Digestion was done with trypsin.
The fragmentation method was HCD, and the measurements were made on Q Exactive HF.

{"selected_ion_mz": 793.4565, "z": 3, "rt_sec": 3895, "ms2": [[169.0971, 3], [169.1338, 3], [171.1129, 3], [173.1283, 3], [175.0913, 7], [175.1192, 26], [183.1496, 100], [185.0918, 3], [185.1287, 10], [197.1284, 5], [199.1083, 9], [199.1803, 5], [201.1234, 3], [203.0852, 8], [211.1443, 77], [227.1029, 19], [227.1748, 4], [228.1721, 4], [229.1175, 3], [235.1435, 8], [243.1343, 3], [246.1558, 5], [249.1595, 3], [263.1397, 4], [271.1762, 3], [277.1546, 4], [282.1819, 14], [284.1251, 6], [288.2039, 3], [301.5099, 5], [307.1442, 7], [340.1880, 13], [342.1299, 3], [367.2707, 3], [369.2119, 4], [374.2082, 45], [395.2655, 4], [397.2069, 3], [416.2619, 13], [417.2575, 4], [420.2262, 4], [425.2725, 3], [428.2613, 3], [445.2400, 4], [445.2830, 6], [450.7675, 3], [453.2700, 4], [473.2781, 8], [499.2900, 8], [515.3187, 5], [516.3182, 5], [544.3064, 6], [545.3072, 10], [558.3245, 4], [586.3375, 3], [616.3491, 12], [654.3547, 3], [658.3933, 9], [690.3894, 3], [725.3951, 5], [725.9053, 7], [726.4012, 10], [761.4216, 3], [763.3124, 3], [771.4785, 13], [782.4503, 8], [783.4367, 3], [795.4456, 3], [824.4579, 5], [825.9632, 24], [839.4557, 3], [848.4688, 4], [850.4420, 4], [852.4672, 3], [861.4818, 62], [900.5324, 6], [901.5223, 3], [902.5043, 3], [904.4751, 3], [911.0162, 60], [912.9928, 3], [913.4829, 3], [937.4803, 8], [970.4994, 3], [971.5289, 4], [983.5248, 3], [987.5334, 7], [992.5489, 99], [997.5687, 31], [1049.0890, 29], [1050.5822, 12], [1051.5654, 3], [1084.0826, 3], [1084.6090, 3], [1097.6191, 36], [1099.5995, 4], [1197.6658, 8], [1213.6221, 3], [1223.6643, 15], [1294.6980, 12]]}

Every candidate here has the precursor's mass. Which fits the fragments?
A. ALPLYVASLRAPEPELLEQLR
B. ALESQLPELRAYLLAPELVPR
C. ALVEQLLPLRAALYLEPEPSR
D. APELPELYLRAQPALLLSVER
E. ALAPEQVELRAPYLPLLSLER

Result: A, ALPLYVASLRAPEPELLEQLR.

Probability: 99%
Explained peaks:
- y1, 175.1192
- y2, 288.2039
- y3, 416.2619
- y4, 545.3072
- y5, 658.3933
- y6, 771.4785
- y8, 997.5687
- y8++, 499.2900
- y10, 1223.6643
- y11, 1294.6980
- y12++, 725.9053
- y13++, 782.4503
- y14++, 825.9632
- y15++, 861.4818
- y16++, 911.0162
- y17++, 992.5489
- y18++, 1049.0890
- y19++, 1097.6191
- b2, 185.1287
- b3, 282.1819
- b4, 395.2655
- b5, 558.3245
- y2-NH3, 271.1762
- y16-NH3++, 902.5043
- b15-H2O++, 795.4456
- b16-NH3++, 852.4672
- a4, 367.2707
- int(AP), 169.0971
- int(VA), 171.1129
- int(SL-CO), 173.1283
- int(LP-CO), 183.1496
- int(PE-CO), 199.1083
- int(LL-CO), 199.1803
- int(SL), 201.1234
- int(LP), 211.1443
- int(PE), 227.1029
- int(LL), 227.1748
- int(YV-CO), 235.1435
- int(EL), 243.1343
- int(LY-CO), 249.1595
- int(YV), 263.1397
- int(LY), 277.1546
- int(PEL), 340.1880
- int(PLY), 374.2082
- int(ASLR), 428.2613
- int(PELL), 453.2700
- int(PLYV), 473.2781
- y12++ iso1, 726.4012